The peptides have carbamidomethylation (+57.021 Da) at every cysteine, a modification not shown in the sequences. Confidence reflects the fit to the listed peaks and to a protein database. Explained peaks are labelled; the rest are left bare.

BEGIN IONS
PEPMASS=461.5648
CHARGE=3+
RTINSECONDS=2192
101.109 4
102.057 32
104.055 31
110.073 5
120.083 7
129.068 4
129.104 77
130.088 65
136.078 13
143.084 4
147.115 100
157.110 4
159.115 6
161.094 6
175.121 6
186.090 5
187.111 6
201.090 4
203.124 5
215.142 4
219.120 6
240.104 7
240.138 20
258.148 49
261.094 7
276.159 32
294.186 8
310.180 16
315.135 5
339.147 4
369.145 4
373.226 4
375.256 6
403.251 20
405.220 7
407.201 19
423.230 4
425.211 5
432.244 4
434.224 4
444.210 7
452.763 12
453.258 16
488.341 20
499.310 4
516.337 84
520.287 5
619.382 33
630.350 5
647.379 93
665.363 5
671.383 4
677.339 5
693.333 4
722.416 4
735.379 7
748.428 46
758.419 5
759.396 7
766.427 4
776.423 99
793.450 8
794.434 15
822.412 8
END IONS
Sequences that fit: unidentified
Precursor neutral mass: 1381.673 Da

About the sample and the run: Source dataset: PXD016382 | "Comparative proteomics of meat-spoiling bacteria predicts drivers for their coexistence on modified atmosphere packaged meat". Experimental condition: material: bacterial cells; medium: meat simulation medium; time: exponential growth phase. Digest: trypsin. Instrument = Q Exactive HF-X; fragmentation = HCD.